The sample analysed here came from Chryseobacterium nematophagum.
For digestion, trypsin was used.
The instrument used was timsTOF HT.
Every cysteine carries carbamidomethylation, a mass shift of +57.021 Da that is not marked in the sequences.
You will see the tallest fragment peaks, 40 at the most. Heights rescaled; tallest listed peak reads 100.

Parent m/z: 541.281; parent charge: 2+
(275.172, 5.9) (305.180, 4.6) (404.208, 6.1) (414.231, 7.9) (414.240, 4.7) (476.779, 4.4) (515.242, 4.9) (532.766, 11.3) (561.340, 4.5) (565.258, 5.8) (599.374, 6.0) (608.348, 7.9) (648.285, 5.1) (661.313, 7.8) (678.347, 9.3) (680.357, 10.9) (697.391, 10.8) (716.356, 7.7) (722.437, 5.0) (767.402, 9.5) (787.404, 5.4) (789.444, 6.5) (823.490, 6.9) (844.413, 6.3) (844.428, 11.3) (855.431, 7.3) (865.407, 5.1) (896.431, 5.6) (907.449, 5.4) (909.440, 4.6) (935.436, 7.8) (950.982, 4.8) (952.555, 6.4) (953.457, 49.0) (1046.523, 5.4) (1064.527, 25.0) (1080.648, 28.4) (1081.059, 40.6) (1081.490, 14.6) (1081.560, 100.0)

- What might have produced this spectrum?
  1. KGESYLEGAK - 0.99

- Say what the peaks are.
  275.172: y3; 404.208: y4; 532.766: precursor-NH3++; 565.258: b5; 661.313: b6-NH3; 678.347: b6; 680.357: y6; 767.402: y7; 896.431: y8; 907.449: a9; 935.436: b9; 953.457: y9

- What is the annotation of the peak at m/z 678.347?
  The ion at m/z 678.347 is b6, corresponding to the first 6 residues (KGESYL), charge 1+.

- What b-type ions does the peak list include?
  b5, b6 and b9.

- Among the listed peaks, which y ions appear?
  y3, y4, y6, y7, y8 and y9.

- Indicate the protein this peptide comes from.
  Isopentenyl-diphosphate delta-isomerase (D1631_09225, A0A3M7THF9), residues 70 to 79; it is shared, with other genes numbering 1.